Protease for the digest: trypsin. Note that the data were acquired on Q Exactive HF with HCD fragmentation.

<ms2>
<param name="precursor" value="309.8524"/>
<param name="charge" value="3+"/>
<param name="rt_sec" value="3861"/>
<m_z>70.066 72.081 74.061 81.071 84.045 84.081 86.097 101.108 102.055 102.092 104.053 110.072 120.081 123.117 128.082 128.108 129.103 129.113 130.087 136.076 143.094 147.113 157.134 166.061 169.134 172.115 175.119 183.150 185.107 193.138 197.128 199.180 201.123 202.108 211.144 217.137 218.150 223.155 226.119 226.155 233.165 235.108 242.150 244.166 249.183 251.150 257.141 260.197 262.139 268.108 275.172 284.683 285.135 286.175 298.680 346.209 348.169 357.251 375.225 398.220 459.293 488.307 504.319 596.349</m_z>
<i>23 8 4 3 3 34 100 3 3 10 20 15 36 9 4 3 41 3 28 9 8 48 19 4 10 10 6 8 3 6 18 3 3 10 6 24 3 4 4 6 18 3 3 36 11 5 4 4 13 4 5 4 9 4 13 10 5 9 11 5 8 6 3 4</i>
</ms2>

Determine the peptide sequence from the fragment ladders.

For the precursor at m/z 309.8524 in charge state 3+, the neutral mass is 926.535 Da.

y-ion series, C-terminus onward, starting at 19.018 (water plus a proton):
y1 147.113: +128.095 = K
y2 218.150: +71.037 = A
y3 275.172: +57.022 = G
y4 346.209: +71.037 = A
y5 459.293: +113.084 = L/I
y6 596.349: +137.056 = H
Delta (MH+ - last y): 331.19 = an open gap

What the steps support is (331.19 Da)HLAGAK; they leave the rest open. I and L are not distinguished.

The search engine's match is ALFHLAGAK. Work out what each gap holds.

ALF weighs 331.190, for the gap of 331.19.
Whole peptide: calculated 926.534 Da, measured 926.535.

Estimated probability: 0.99
Fragment matches:
mz,ion
74.061,y1++
84.081,K-NH3 immonium
86.097,L/I immonium
101.108,K immonium
110.072,H immonium
120.081,F immonium
129.103,y1-H2O+
130.087,y1-NH3+
147.113,y1+
157.134,a2+
201.123,y2-NH3+
218.150,y2+
242.150,internal-LAG
275.172,y3+
286.175,y8+++
298.680,y6++
346.209,y4+
398.220,internal-LFH
459.293,y5+
596.349,y6+